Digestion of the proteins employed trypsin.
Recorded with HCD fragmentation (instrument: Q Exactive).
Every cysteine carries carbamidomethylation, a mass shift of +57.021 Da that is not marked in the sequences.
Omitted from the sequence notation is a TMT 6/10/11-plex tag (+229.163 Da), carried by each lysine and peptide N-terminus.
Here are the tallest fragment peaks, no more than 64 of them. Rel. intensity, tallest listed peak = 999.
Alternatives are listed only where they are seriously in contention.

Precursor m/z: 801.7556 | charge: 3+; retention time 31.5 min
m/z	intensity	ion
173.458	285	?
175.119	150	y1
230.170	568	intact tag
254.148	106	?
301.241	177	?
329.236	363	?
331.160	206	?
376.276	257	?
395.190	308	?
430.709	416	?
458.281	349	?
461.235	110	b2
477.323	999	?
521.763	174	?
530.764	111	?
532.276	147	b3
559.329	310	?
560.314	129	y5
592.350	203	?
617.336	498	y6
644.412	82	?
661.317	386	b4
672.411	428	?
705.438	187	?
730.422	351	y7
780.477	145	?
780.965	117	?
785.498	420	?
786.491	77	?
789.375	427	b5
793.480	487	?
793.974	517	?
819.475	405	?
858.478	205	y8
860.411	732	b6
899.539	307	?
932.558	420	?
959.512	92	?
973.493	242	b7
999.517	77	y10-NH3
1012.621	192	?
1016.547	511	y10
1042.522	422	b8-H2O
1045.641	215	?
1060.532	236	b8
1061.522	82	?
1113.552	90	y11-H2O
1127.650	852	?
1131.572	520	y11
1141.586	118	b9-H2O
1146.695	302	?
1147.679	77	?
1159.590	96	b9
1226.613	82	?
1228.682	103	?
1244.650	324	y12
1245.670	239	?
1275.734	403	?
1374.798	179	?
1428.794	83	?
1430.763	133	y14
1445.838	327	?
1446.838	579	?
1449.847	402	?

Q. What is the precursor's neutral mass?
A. By the relation M = (m/z − 1.00728) × 3, M is 2402.245 Da.

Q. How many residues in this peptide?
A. 21 amino acid residues.

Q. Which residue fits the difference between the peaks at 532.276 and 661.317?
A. The gap equals 129.041 and corresponds to glutamate (E), which has a residue mass of 129.043.

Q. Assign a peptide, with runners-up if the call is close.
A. ACAEQALSVLN(deam)GTQLGGQSIR
Confidence in the match: near certain, 99%

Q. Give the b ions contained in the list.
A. b2, b3, b4, b5, b6, b7, b8 and b9.